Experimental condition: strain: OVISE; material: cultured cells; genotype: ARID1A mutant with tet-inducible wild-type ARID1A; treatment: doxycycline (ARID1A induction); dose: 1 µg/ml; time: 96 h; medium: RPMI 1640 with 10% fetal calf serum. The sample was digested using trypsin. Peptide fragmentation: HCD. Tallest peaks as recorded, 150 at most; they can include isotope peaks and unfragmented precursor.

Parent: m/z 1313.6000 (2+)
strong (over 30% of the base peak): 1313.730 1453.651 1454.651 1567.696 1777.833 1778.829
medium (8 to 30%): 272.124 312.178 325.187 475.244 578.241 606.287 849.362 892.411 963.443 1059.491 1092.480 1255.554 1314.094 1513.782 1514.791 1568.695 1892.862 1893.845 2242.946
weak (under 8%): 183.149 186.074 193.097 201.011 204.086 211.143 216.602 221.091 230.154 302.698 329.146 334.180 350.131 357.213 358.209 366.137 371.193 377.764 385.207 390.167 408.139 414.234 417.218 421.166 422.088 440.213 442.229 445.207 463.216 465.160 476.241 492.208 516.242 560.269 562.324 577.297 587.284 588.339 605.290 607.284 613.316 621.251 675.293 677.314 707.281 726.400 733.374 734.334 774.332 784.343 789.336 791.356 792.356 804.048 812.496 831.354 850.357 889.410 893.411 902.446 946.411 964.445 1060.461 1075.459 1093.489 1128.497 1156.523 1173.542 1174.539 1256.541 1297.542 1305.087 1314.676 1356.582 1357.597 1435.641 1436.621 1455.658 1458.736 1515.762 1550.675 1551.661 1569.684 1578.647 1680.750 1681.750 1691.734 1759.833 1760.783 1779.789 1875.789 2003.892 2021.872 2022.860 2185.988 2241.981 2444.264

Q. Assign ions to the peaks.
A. 312.178 = y(2) +HR, 475.244 = y(3) +Y, 606.287 = y(4) +M, 677.314 = y(5) +A, 791.356 = y(6) +N, 892.411 = y(7) +T, 963.443 = y(8) +A, 1092.480 = y(9) +E, 1255.554 = y(10) +Y, 1356.582 = y(11) +T, 1453.651 = y(12) +P, 1567.696 = y(13) +N, 784.343 = y(13)++, 1680.750 = y(14) +I, 1777.833 = y(15) +P, 889.410 = y(15)++, 1892.862 = y(16) +D, 2021.872 = y(17) +E, 2241.981 = y(19) +GY, 272.124 = b(3) +AAE, 385.207 = b(4) +I, 442.229 = b(5) +G, 605.290 = b(6) +Y, 734.334 = b(7) +E, 849.362 = b(8) +D, 946.411 = b(9) +P, 1059.491 = b(10) +I, 1173.542 = b(11) +N, 774.332 = y(6)-NH3, 1075.459 = y(9)-NH3, 1435.641 = y(12)-H2O, 1436.621 = y(12)-NH3, 1550.675 = y(13)-NH3, 1759.833 = y(15)-H2O, 1760.783 = y(15)-NH3, 587.284 = b(6)-H2O, 831.354 = b(8)-H2O, 1156.523 = b(11)-NH3, 2003.892 = b(19)-NH3, 357.213 = a(4), 414.234 = a(5), 577.297 = a(6), 1305.087 = prec-NH3++, 183.149 = internal PI-CO, 193.097 = internal GY-CO, 211.143 = internal PI, 221.091 = internal GY, 325.187 = internal PIN, 350.131 = internal GYE, 371.193 = internal AEIG, 408.139 = internal YED, 440.213 = internal DPIN, 463.216 = internal EIGY, 465.160 = internal GYED, 792.356 = y(6) isotope, 893.411 = y(7) isotope, 964.445 = y(8) isotope, 1093.489 = y(9) isotope, 1174.539 = b(11) isotope, 1454.651 = y(12) isotope, 1455.658 = y(12) 2nd isotope, 1568.695 = y(13) isotope, 1681.750 = y(14) isotope, 1778.829 = y(15) isotope, 2022.860 = y(17) isotope

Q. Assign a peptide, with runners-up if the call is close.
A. AAEIGYEDPINPTYEATNAMYHR (99%)

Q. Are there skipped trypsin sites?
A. No, none.